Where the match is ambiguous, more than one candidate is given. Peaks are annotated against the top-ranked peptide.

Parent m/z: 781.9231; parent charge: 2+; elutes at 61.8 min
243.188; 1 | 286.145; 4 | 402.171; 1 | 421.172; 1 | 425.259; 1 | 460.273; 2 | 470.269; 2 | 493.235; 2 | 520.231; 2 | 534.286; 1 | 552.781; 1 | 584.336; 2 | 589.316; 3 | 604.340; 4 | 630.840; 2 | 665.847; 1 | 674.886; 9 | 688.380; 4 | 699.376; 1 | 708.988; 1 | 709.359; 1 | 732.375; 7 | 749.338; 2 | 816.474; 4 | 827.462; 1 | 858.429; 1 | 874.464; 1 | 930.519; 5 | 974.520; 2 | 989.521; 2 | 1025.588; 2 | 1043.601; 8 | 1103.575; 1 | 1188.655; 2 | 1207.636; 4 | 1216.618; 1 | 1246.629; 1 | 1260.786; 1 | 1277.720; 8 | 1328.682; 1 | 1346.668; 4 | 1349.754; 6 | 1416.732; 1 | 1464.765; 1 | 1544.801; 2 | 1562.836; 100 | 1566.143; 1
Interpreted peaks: 460.273 y4, 589.316 y5, 688.380 y6, 816.474 y7, 930.519 y8, 1043.601 y9, 1277.720 y11, 674.886 y12++, 732.375 y13++, 286.145 b3, 520.231 b5, 974.520 b9, 1103.575 b10, 1416.732 b13, 1025.588 y9-H2O, 1188.655 y10-H2O, 630.840 y11-NH3++, 858.429 b8-NH3, 1328.682 b12-NH3, 1562.836 prec, 421.172 int(DAAY)
Interpretation: VDAAYLNKVELEAK
Probability correct: 99%
Mods: none
Calculated mass: 1561.8352 Da
Mass error: -2.3 ppm
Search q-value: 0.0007
Protein match: Keratin, type II cytoskeletal 4 (KRT4, P19013)
Protein positions: 248-261
Taxon: Homo sapiens
Neutral mass: 1561.832 Da
Termini: one end was not made by the enzyme
Stretches of unproven order: A4-Y5, L11-A13

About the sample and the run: The analysed material came from Homo sapiens. Conditions of this sample: material: esophageal biopsy. Peptides were generated by digestion with trypsin. Instrument | timsTOF Pro 2.